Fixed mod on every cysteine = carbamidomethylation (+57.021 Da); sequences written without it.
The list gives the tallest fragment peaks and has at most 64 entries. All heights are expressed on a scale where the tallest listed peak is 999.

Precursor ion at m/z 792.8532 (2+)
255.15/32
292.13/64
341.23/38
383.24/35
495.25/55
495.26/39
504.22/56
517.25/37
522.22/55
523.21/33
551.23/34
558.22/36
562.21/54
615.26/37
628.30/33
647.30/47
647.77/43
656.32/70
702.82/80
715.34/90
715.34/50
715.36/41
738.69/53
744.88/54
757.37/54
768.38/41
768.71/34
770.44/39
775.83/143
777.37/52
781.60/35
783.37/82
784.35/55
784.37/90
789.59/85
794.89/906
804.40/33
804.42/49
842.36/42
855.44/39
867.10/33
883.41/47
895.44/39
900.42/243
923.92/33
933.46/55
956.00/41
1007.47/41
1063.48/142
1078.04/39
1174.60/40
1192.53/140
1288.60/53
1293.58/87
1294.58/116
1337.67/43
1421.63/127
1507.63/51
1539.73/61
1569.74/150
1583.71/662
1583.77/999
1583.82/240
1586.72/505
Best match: YQTEYGQGYYGQK
Confidence in the match: 0.99
Next best: -
Formula: C72H97N17O24; Calculated mass: 1583.6892 Da; Share of listed intensity explained: 18%; Backbone bonds with an ion: 7 of 12; Protein's organism: Chryseobacterium nematophagum; Measured neutral mass: 1583.692 Da; Order taken from the database: G6-Q7, G8-Y9, Y10-K13
Annotation:
255.15/32 unknown
292.13/64 b2
341.23/38 unknown
383.24/35 unknown
495.25/55 y4
495.26/39 unknown
504.22/56 unknown
517.25/37 unknown
522.22/55 b4
523.21/33 unknown
551.23/34 unknown
558.22/36 unknown
562.21/54 unknown
615.26/37 unknown
628.30/33 unknown
647.30/47 y11(2+)
647.77/43 unknown
656.32/70 unknown
702.82/80 unknown
715.34/90 unknown
715.34/50 y6
715.36/41 unknown
738.69/53 unknown
744.88/54 unknown
757.37/54 unknown
768.38/41 unknown
768.71/34 unknown
770.44/39 unknown
775.83/143 unknown
777.37/52 unknown
781.60/35 unknown
783.37/82 unknown
784.35/55 precursor-NH3(2+)
784.37/90 unknown
789.59/85 unknown
794.89/906 unknown
804.40/33 unknown
804.42/49 unknown
842.36/42 unknown
855.44/39 unknown
867.10/33 unknown
883.41/47 y8-NH3
895.44/39 unknown
900.42/243 y8
923.92/33 unknown
933.46/55 unknown
956.00/41 unknown
1007.47/41 unknown
1063.48/142 y9
1078.04/39 unknown
1174.60/40 unknown
1192.53/140 y10
1288.60/53 unknown
1293.58/87 y11
1294.58/116 y11 M+1
1337.67/43 unknown
1421.63/127 y12
1507.63/51 unknown
1539.73/61 unknown
1569.74/150 unknown
1583.71/662 unknown
1583.77/999 unknown
1583.82/240 unknown
1586.72/505 unknown

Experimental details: Sample: Chryseobacterium nematophagum. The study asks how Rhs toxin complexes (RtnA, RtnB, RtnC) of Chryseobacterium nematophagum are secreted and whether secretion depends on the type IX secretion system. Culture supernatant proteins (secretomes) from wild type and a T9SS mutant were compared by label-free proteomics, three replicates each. Conditions of this sample: material: culture supernatant (secreted proteins); time: overnight culture; extract: TCA precipitation. Enzymatic digestion was performed using trypsin. What were the spectra measured on? timsTOF HT.